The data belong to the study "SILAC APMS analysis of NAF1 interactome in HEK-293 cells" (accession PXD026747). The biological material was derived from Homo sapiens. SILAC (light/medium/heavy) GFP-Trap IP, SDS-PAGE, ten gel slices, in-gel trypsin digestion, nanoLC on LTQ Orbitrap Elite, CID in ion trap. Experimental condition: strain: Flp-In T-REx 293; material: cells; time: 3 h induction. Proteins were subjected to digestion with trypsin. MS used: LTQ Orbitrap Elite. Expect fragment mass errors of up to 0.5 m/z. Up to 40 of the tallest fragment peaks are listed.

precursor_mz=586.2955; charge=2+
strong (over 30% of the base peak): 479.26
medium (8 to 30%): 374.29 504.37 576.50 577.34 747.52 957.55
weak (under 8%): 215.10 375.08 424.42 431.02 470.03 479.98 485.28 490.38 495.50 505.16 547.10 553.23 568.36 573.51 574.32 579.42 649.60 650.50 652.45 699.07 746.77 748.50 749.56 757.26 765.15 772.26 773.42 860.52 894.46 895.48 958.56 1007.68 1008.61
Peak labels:
ion	m/z
b2	215.10
y8++	479.26
y4	553.23
prec-H2O++	577.34
y8	957.55
y8 M+1	958.56
Suggested sequence: LTPSGYEWGR[+6.0201] - 0.99
Chemical formula: C47[13C]6H76N14O16 | Monoisotopic mass: 1170.5765 Da | Precursor error: -0.0 ppm | Share of listed intensity explained: 52% | Cleavages seen: 2 of 9 | Protein match: Pre-mRNA-processing-splicing factor 8 (PRPF8, Q6P2Q9) | Residues: 2230-2239 | Protein's organism: Homo sapiens | Measured neutral mass: 1170.576 Da | Order not shown by the fragments: L1-T2, P3-Y6, E7-R10